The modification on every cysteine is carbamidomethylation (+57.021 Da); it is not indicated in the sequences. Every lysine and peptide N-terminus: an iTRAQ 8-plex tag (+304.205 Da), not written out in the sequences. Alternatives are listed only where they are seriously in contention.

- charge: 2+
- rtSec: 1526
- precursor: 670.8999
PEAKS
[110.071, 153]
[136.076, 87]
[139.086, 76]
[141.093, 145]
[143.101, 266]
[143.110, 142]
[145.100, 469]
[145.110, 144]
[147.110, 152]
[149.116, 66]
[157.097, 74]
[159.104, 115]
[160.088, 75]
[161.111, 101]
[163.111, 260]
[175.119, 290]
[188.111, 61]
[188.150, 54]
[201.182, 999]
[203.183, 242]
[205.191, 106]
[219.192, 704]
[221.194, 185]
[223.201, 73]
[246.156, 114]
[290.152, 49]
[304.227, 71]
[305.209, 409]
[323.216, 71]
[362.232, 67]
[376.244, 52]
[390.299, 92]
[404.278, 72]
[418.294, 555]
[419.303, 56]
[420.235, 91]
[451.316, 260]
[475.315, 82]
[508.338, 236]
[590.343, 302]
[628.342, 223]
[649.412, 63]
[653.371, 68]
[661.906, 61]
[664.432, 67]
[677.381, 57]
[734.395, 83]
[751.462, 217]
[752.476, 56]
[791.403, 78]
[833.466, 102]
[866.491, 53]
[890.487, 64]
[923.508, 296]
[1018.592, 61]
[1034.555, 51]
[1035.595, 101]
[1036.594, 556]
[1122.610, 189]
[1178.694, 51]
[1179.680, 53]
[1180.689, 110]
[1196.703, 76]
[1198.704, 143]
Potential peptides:
1. LGDSGVGK: 0.50
2. IGDSGVGK: 0.50
Leucine and isoleucine cannot be told apart here.
Measured neutral mass: 1339.785 Da
Peak assignments (best match): 305.209 [tag ion], 390.299 [a1], 418.294 [b1], 451.316 [y1], 475.315 [b2], 508.338 [y2], 590.343 [b3], 661.906 [p-H2O^2], 664.432 [y4], 677.381 [b4], 734.395 [b5], 751.462 [y5], 833.466 [b6], 866.491 [y6], 890.487 [b7], 923.508 [y7]

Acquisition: The sample derives from Penaeus vannamei. Sample details: material: hepatopancreas; treatment: white spot syndrome virus infection; time: 12 h post infection. Enzyme: trypsin. The data come from Q Exactive HF.